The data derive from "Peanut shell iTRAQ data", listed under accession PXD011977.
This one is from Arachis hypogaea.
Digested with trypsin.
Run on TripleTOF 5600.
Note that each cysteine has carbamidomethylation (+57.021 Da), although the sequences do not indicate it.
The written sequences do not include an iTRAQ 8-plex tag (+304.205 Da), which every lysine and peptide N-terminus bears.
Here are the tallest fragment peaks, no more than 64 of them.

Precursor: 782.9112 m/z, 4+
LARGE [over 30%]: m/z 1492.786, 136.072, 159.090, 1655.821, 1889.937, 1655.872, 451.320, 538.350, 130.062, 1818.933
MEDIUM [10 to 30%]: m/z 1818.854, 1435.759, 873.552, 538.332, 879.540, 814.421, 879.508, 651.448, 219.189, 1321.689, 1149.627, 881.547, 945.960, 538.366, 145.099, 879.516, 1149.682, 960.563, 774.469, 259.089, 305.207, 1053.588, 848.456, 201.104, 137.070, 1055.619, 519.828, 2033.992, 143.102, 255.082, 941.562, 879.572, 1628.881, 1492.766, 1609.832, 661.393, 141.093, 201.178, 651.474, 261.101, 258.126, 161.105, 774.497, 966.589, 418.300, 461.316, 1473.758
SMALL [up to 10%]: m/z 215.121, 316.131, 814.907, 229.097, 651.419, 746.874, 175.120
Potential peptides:
1. RAEIVFEGDGGGYYAWSSPMLSK | 99%
Chemical formula: C128[13C]14H214N34[15N]2O41S
Mass error: +8.3 ppm
Share of listed intensity explained: 32%
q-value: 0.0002
Protein's organism: Arachis hypogaea
Order not fixed by the main ion series: A2-E3, F6-D9, Y14-A15, P19-L21
Assignments:
- 159.09: W immonium
- 316.13: internal SPM
- 451.32: y1
- 461.32: b1
- 538.35: y2
- 661.39: b3
- 746.87: b12++
- 774.47: b4
- 873.55: b5
- 879.52: y5
- 1053.59: y7
- 1321.69: b9
- 1435.76: b11
- 1473.76: y10
- 1492.77: b12
- 1655.82: b13
- 1889.94: b15